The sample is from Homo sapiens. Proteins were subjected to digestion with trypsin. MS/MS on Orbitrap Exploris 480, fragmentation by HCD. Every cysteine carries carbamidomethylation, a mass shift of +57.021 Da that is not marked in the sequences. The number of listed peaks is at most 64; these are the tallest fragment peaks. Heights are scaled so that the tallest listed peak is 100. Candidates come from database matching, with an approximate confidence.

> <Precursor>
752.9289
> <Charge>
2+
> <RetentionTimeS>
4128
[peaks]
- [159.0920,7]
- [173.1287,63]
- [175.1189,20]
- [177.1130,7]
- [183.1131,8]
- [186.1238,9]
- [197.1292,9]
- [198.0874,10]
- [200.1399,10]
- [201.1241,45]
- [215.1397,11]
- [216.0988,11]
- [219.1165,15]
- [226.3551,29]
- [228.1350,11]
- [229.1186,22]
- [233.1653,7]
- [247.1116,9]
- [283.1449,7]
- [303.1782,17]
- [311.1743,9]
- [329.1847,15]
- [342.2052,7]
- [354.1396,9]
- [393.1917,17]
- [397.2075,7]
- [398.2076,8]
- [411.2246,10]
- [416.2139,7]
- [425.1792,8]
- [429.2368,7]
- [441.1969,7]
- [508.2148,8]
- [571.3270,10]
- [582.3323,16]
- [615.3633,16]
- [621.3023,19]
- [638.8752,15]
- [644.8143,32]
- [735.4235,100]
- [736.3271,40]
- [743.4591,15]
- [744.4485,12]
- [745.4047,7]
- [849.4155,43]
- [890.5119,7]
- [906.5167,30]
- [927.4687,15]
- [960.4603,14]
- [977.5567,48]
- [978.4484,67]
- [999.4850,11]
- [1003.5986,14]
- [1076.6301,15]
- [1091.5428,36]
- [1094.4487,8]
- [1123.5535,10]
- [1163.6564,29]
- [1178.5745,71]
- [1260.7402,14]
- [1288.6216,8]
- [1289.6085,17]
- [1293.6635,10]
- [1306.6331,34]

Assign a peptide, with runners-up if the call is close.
{"N[+0.9840]LLSVAYKNVVGAR": 0.98}

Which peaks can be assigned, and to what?
175.1189 (y1), 201.1241 (a2), 228.1350 (int. VGA), 229.1186 (b2), 303.1782 (y3), 342.2052 (b3), 411.2246 (b4-H2O), 429.2368 (b4), 582.3323 (y11^2+), 615.3633 (y6), 638.8752 (y12^2+), 743.4591 (y7), 890.5119 (b8), 906.5167 (y8), 977.5567 (y9), 1076.6301 (y10), 1163.6564 (y11)

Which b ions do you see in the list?
b2, b3, b4 and b8.

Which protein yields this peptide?
14-3-3 protein eta (YWHAH, Q04917), residues 43 to 56 (shared; other genes: 3).